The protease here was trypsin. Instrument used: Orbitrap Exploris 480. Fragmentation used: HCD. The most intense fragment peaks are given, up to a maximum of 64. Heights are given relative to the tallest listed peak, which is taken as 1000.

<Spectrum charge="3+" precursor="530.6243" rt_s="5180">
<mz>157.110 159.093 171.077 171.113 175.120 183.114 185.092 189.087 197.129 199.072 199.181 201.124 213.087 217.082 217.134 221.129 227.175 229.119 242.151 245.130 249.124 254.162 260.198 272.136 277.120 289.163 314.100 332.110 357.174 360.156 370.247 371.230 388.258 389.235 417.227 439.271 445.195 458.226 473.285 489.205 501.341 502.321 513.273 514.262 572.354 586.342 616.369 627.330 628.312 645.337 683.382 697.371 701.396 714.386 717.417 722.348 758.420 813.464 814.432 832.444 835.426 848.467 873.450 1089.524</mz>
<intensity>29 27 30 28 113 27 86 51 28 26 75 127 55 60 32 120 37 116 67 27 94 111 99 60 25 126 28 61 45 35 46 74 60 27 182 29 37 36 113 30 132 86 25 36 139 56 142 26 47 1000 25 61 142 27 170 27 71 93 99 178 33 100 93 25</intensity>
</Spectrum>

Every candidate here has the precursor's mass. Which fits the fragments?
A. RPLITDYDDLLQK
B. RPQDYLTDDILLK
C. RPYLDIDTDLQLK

Option: C; peptide: RPYLDIDTDLQLK.

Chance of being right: 99%
Ion assignments:
189.09 → DT-CO internal
199.07 → DT-H2O internal
201.12 → LD-CO internal
217.08 → DT internal
229.12 → LD internal
242.15 → LQ internal
254.16 → b(2)
260.20 → y(2)
314.10 → DTD-H2O internal
332.11 → DTD internal
370.25 → y(3)-H2O
371.23 → y(3)-NH3
388.26 → y(3)
389.24 → a(3)
417.23 → b(3)
445.20 → DIDT internal
458.23 → TDLQ internal
501.34 → y(4)
616.37 → y(5)
627.33 → b(5)-H2O
628.31 → b(5)-NH3
645.34 → b(5)
717.42 → y(6)
758.42 → b(6)
814.43 → y(7)-H2O
832.44 → y(7)
873.45 → b(7)
1089.52 → b(9)